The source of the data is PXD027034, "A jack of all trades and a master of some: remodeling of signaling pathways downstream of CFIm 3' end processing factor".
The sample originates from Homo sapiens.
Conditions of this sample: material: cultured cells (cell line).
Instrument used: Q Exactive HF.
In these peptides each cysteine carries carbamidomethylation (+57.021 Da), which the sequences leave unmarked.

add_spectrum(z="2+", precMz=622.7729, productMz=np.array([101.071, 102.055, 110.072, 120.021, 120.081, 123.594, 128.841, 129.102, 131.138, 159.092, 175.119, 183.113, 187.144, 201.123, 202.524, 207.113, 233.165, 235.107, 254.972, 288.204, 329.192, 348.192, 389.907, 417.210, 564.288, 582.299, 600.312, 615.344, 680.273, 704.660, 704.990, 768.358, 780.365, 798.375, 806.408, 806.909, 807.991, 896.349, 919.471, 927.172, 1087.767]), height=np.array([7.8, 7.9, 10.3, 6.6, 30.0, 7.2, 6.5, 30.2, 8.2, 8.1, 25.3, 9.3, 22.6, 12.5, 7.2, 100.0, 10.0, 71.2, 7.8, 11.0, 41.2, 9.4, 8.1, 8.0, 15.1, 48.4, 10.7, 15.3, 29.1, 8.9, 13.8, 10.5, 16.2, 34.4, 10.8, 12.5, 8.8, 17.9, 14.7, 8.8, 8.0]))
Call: SFLSEPS(+79.97)SPGR as its M+1 isotope
Confidence in the match: 0.80
Precursor neutral mass: 1243.531 Da (M+1 peak)
Fragment matches: 102.055 (immonium E); 120.081 (immonium F); 175.119 (y1+); 183.113 (internal LS-H2O); 201.123 (internal LS); 207.113 (a2+); 235.107 (b2+); 329.192 (y3+); 348.192 (b3+); 417.210 (b4-H2O+); 582.299 (y6-H3PO4+); 680.273 (y6+); 798.375 (y8-H3PO4+); 896.349 (y8+)